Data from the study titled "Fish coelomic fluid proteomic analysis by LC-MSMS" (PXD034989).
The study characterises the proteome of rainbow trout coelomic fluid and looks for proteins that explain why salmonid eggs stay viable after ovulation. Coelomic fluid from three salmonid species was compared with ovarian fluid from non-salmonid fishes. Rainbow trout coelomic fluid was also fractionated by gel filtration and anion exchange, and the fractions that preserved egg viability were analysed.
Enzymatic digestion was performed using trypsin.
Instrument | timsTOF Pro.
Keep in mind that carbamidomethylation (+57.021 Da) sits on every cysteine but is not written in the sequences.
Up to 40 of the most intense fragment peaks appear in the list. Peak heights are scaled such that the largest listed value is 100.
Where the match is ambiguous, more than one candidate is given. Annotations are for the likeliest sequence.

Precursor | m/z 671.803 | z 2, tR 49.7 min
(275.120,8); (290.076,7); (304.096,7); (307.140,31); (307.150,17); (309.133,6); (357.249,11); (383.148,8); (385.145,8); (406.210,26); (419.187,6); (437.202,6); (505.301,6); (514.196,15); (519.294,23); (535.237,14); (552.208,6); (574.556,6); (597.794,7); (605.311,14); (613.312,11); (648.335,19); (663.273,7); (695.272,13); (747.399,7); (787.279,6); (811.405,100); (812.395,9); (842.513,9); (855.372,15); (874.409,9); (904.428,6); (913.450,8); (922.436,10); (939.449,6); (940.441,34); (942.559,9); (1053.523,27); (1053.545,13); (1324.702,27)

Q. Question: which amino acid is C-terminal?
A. Lysine, i.e. K.

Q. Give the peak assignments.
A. [(811.41, "y6"), (940.44, "y7"), (307.14, "y2"), (1053.52, "y8"), (406.21, "y3"), (519.29, "y4"), (648.34, "y5"), (514.20, "b4-H2O"), (535.24, "LEYE internal"), (695.27, "b5"), (922.44, "y7-H2O"), (290.08, "b2")]

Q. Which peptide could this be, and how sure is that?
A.
1. ECLEYELVCK, probability 0.99

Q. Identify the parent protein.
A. Heme-binding protein 1 (LOC110485398, A0A8C7NGG7, Oncorhynchus mykiss), residues 37 to 46 (other genes whose proteins hold it: 6).

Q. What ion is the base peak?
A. Peak at m/z 811.405, assigned y6: the last 6 residues (YELVCK), charge 1+.